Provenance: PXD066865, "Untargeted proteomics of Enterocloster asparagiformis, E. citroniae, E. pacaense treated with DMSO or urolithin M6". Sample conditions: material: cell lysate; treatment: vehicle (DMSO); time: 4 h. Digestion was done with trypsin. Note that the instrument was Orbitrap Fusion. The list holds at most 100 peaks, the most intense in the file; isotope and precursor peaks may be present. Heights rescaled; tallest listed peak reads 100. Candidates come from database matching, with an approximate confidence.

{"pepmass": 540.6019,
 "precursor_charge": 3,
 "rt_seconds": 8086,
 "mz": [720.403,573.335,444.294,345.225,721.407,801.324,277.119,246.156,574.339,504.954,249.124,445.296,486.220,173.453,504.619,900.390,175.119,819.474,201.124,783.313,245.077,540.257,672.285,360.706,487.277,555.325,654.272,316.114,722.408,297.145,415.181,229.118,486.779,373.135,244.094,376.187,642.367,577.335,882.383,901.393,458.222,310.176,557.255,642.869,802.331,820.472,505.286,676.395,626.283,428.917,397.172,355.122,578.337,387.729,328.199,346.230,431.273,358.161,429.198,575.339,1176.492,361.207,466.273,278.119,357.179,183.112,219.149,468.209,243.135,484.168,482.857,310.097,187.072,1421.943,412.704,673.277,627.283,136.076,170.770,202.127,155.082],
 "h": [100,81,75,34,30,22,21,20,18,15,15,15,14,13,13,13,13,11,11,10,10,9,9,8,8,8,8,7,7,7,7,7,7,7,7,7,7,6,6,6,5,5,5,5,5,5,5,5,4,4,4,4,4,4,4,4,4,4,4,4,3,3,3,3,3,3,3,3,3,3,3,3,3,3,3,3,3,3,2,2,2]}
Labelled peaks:
175.119: y1
246.156: y2
345.225: y3
444.294: y4
573.335: y5
720.403: y6
360.706: y6^2
819.474: y7
244.094: b3
373.135: b4
486.220: b5
557.255: b6
672.285: b7
801.324: b8
900.390: b9
328.199: y3-NH3
555.325: y5-H2O
355.122: b4-H2O
468.209: b5-H2O
654.272: b7-H2O
783.313: b8-H2O
882.383: b9-H2O
458.222: a5
187.072: int(AD)
201.124: int(EV-CO)
229.118: int(EV)
243.135: int(EL)
245.077: int(DE)
249.124: int(FE-CO)
277.119: int(FE)
316.114: int(ADE)
358.161: int(DEL)
376.187: int(EVF)
415.181: int(GDEL)
429.198: int(DELA)
202.127: int(EV-CO)+i
346.230: y3+i
361.207: y6^2+i
445.296: y4+i
574.339: y5+i
575.339: y5+2i
721.407: y6+i
722.408: y6+2i
802.331: b8+i
820.472: y7+i
901.393: b9+i
Candidate peptides:
1. AGDELADEVFEVVAR (prob. 99%)
Modifications: none
Mass error: +0.0 ppm
Intensity explained: 79%
Backbone bonds with an ion: 12 of 14
Protein: Glucokinase (CLOSTASPAR_00173, C0CT75)
Position in protein: 230-244
Organism: [Clostridium] asparagiforme
Stretches of unproven order: A1-D3